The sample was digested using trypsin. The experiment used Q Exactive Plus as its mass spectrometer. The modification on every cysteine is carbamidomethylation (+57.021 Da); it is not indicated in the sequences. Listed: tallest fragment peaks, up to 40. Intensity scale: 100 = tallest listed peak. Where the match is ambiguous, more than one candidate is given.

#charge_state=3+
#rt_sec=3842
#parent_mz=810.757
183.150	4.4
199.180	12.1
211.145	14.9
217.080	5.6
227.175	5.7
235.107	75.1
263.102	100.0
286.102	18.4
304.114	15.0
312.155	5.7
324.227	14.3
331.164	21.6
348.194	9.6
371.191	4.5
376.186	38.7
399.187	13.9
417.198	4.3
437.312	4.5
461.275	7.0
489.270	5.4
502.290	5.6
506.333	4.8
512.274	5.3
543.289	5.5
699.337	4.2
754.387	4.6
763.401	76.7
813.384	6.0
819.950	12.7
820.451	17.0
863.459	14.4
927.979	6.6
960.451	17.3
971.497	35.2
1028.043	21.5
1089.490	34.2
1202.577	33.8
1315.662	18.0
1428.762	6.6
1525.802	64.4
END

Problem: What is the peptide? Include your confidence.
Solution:
- N[+0.9840]FILSESLPLLIEFNHESAQK: high

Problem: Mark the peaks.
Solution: y6 (699.337) | y7 (813.384) | y8 (960.451) | y9 (1089.490) | y10 (1202.577) | y11 (1315.662) | y13 (1525.802) | y13^2 (763.401) | y14^2 (819.950) | y15^2 (863.459) | y16^2 (927.979) | y17^2 (971.497) | y18^2 (1028.043) | b2 (263.102) | b3 (376.186) | b4 (489.270) | a2 (235.107) | a3 (348.194) | a4 (461.275) | int(LP-28) (183.150) | int(IL-28) (199.180) | int(LP) (211.145) | int(SE) (217.080) | int(IL) (227.175) | int(SES-18) (286.102) | int(SES) (304.114) | int(LPL) (324.227) | int(LSES) (417.198) | int(LPLL) (437.312) | y14^2 M+1 (820.451)

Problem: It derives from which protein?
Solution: Protein disulfide-isomerase (NEZAVI_LOCUS9495, A0A9P0HDX3), residues 228 to 248.

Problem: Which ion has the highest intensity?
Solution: The signal at m/z 263.102 is annotated b2: the first 2 residues (NF), charge 1+.

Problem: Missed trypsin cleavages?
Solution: No, none.

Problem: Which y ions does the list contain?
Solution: y6, y7, y8, y9, y10, y11, y13, y14, y15, y16, y17 and y18.